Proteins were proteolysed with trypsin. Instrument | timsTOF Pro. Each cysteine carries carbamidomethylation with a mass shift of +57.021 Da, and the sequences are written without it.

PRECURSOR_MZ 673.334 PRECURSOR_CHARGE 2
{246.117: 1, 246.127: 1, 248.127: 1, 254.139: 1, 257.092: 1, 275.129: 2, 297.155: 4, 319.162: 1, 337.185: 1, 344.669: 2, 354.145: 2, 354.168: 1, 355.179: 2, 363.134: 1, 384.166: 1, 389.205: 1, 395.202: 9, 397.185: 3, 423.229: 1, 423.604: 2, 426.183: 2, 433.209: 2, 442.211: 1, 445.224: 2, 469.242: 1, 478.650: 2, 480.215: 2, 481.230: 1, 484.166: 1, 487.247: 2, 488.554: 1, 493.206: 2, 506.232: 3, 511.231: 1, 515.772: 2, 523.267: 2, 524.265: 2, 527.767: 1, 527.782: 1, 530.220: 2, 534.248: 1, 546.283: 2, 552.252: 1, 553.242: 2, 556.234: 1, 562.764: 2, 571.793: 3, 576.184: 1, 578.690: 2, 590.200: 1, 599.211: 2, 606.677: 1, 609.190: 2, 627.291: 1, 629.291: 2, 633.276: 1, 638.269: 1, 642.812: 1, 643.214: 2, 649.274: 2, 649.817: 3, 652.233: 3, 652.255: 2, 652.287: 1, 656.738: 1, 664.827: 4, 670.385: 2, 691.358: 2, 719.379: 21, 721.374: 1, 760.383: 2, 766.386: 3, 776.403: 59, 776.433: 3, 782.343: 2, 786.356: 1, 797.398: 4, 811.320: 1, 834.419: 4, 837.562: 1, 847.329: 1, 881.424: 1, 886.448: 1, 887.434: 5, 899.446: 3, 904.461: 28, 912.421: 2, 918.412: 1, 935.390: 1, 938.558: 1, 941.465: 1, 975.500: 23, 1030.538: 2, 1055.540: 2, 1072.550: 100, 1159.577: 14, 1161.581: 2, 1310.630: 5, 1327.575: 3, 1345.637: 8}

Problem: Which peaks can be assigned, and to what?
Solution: 395.202 (y3) | 523.267 (y4) | 719.379 (y6) | 776.403 (y7) | 904.461 (y8) | 975.500 (y9) | 1072.550 (y10) | 1159.577 (y11) | 442.211 (b4) | 627.291 (b6) | 506.232 (y4-NH3) | 887.434 (y8-NH3) | 1055.540 (y10-NH3) | 552.252 (b5-H2O) | 553.242 (b5-NH3) | 246.127 (a2) | 664.827 (precursor-NH3++) | 297.155 (int PAQ)

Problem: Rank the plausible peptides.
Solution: WSPAQGPVQGYR 0.99

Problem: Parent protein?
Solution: Fibronectin (A0A8C7TI06, Oncorhynchus mykiss), residues 1670 to 1681; number of other genes with the same peptide: 10.

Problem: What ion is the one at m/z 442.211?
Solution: The peak at m/z 442.211 is assigned to b4, which represents the first 4 residues (WSPA), charge 1+.

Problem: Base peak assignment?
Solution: m/z 1072.550 is y10: the last 10 residues (PAQGPVQGYR), charge 1+.

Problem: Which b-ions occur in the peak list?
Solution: b4 and b6.